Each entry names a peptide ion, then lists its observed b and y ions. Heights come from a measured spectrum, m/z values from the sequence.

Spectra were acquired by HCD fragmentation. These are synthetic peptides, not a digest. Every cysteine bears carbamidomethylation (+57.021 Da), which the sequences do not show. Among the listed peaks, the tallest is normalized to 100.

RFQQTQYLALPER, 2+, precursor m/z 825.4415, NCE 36
mz=175.119 ab=100.00 assignment=y1+
mz=304.177 ab=6.00 assignment=b2+
mz=395.204 ab=6.00 assignment=b6++
mz=401.214 ab=48.00 assignment=y3+
mz=432.235 ab=8.00 assignment=b3+
mz=476.735 ab=14.00 assignment=b7++
mz=514.298 ab=16.00 assignment=y4+
mz=533.277 ab=5.00 assignment=b8++
mz=560.294 ab=7.00 assignment=b4+
mz=568.796 ab=2.00 assignment=b9++
mz=585.336 ab=18.01 assignment=y5+
mz=661.342 ab=7.00 assignment=b5+
mz=698.420 ab=12.00 assignment=y6+
mz=789.400 ab=34.01 assignment=b6+
mz=861.483 ab=17.00 assignment=y7+
mz=952.464 ab=36.01 assignment=b7+
mz=989.541 ab=11.00 assignment=y8+
mz=1065.548 ab=15.00 assignment=b8+
mz=1090.589 ab=20.00 assignment=y9+
mz=1136.585 ab=47.00 assignment=b9+
mz=1218.648 ab=13.00 assignment=y10+
mz=1249.669 ab=43.99 assignment=b10+
mz=1346.722 ab=17.00 assignment=b11+
mz=1475.764 ab=18.99 assignment=b12+
mz=1493.775 ab=18.01 assignment=y12+

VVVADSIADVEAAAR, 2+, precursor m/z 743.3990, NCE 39
mz=175.119 ab=21.00 assignment=y1+
mz=199.144 ab=100.00 assignment=b2+
mz=246.156 ab=5.00 assignment=y2+
mz=298.213 ab=18.99 assignment=b3+
mz=317.193 ab=5.00 assignment=y3+
mz=369.250 ab=4.00 assignment=b4+
mz=388.230 ab=23.00 assignment=y4+
mz=484.277 ab=1.00 assignment=b5+
mz=517.273 ab=9.00 assignment=y5+
mz=571.309 ab=1.00 assignment=b6+
mz=616.341 ab=42.99 assignment=y6+
mz=731.368 ab=17.00 assignment=y7+
mz=802.405 ab=41.99 assignment=y8+
mz=915.489 ab=11.00 assignment=y9+
mz=1002.521 ab=25.00 assignment=y10+
mz=1117.548 ab=20.00 assignment=y11+
mz=1188.585 ab=25.00 assignment=y12+
mz=1287.654 ab=16.00 assignment=y13+

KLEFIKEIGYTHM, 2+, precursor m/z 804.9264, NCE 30
mz=150.058 ab=3.00 assignment=y1+
mz=242.186 ab=16.00 assignment=b2+
mz=287.117 ab=100.00 assignment=y2+
mz=371.229 ab=25.00 assignment=b3+
mz=388.165 ab=37.01 assignment=y3+
mz=489.739 ab=3.00 assignment=y8++
mz=518.297 ab=20.00 assignment=b4+
mz=546.281 ab=2.00 assignment=y9++
mz=551.228 ab=9.00 assignment=y4+
mz=608.250 ab=37.99 assignment=y5+
mz=619.816 ab=6.00 assignment=y10++
mz=631.381 ab=36.01 assignment=b5+
mz=684.337 ab=25.00 assignment=y11++
mz=721.334 ab=21.00 assignment=y6+
mz=730.401 ab=45.00 assignment=b12++
mz=740.879 ab=18.01 assignment=y12++
mz=759.476 ab=12.00 assignment=b6+
mz=850.376 ab=28.00 assignment=y7+
mz=888.519 ab=12.00 assignment=b7+
mz=978.471 ab=46.00 assignment=y8+
mz=1001.603 ab=18.99 assignment=b8+
mz=1058.625 ab=4.00 assignment=b9+
mz=1091.555 ab=23.00 assignment=y9+
mz=1221.688 ab=12.00 assignment=b10+
mz=1238.624 ab=17.00 assignment=y10+
mz=1322.735 ab=17.00 assignment=b11+
mz=1367.666 ab=14.00 assignment=y11+
mz=1480.750 ab=3.00 assignment=y12+

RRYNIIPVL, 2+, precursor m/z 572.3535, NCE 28
mz=132.102 ab=3.00 assignment=y1+
mz=231.170 ab=3.00 assignment=y2+
mz=295.662 ab=3.00 assignment=b4++
mz=313.210 ab=4.00 assignment=b2+
mz=328.223 ab=71.00 assignment=y3+
mz=352.204 ab=16.00 assignment=b5++
mz=408.746 ab=100.00 assignment=b6++
mz=441.307 ab=5.00 assignment=y4+
mz=457.272 ab=37.99 assignment=b7++
mz=506.806 ab=73.00 assignment=b8++
mz=590.316 ab=2.00 assignment=b4+
mz=703.400 ab=10.00 assignment=b5+
mz=816.484 ab=50.00 assignment=b6+
mz=987.599 ab=2.00 assignment=y8+
mz=1012.605 ab=2.00 assignment=b8+

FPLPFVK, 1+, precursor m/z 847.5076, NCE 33
mz=147.113 ab=4.00 assignment=y1+
mz=245.128 ab=48.00 assignment=b2+
mz=246.181 ab=17.00 assignment=y2+
mz=358.213 ab=10.00 assignment=b3+
mz=393.250 ab=6.00 assignment=y3+
mz=455.265 ab=9.00 assignment=b4+
mz=490.302 ab=100.00 assignment=y4+
mz=602.334 ab=7.00 assignment=b5+
mz=603.386 ab=9.00 assignment=y5+
mz=700.439 ab=8.00 assignment=y6+
mz=701.402 ab=9.00 assignment=b6+

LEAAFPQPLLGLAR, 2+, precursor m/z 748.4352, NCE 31
mz=175.119 ab=5.00 assignment=y1+
mz=243.134 ab=18.01 assignment=b2+
mz=314.171 ab=23.00 assignment=b3+
mz=385.208 ab=13.00 assignment=b4+
mz=416.262 ab=3.00 assignment=y4+
mz=482.801 ab=7.00 assignment=y9++
mz=529.346 ab=2.00 assignment=y5+
mz=532.277 ab=3.00 assignment=b5+
mz=556.335 ab=4.00 assignment=y10++
mz=739.482 ab=25.00 assignment=y7+
mz=867.541 ab=4.00 assignment=y8+
mz=964.594 ab=100.00 assignment=y9+
mz=1111.662 ab=14.00 assignment=y10+
mz=1182.699 ab=6.00 assignment=y11+
mz=1253.736 ab=6.00 assignment=y12+